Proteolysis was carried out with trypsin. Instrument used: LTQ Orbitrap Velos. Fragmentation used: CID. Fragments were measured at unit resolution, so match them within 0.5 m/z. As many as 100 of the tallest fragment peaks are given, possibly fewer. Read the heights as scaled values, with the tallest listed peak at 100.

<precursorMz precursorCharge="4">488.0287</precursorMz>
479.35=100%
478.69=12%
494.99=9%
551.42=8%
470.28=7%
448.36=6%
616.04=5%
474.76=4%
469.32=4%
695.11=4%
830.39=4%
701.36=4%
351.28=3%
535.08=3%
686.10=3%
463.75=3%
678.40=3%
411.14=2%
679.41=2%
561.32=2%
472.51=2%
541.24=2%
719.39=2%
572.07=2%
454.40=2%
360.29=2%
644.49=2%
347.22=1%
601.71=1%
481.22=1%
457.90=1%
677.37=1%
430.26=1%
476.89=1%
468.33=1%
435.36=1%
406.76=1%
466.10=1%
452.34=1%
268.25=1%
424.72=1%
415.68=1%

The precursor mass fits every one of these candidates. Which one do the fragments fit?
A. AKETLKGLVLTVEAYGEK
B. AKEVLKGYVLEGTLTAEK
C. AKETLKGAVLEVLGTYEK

B
b and y ion matches: 5 for A, 19 for B and 6 for C.

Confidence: firm
Peak labels: 494.99 = b9^2+; 551.42 = b10^2+; 448.36 = y4; 616.04 = b11^2+; 695.11 = b13^2+; 830.39 = y8-H2O; 701.36 = y7-H2O; 561.32 = y5